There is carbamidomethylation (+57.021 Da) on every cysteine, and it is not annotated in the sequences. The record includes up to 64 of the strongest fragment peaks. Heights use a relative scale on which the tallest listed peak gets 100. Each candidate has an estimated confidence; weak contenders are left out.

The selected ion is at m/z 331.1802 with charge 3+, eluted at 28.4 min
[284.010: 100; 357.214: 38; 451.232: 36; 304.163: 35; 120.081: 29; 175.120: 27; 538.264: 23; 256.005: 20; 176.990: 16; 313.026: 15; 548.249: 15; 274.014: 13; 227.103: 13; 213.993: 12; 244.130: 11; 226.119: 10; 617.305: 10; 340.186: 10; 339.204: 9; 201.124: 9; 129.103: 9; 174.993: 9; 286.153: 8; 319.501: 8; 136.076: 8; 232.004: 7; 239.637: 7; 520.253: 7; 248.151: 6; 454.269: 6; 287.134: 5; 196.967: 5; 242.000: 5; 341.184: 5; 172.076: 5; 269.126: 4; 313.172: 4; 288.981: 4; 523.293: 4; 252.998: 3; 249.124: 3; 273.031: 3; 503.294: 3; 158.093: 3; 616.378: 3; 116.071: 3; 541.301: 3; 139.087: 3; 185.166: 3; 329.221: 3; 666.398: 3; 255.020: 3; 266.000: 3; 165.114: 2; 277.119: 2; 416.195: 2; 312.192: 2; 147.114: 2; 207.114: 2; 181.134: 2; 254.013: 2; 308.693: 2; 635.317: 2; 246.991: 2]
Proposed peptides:
* KDIPSFER (confident, 99%)
Molecular formula: C44H70N12O14 | Monoisotopic mass: 990.5134 Da | Mass error: +5.4 ppm | Cleavages seen: 6 of 7 | Protein's organism: Homo sapiens | Neutral mass: 990.519 Da | Order not shown by the fragments: K1-D2
Identified fragments:
ion	m/z
immonium F	120.081
y1-NH3	158.093
y1	175.120
y3²⁺	226.119
b2-NH3	227.103
b2	244.130
internal FE-CO	249.124
internal FE	277.119
y2-H2O	286.153
y2-NH3	287.134
y2	304.163
a3	329.221
b3-H2O	339.204
b3-NH3	340.186
b3	357.214
y3	451.232
b4	454.269
y4-H2O	520.253
b5-H2O	523.293
y4	538.264
b5	541.301
y5-H2O	617.305
y5	635.317

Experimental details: Origin (species): Homo sapiens. The proteins underwent trypsin digestion. Fragmentation: HCD.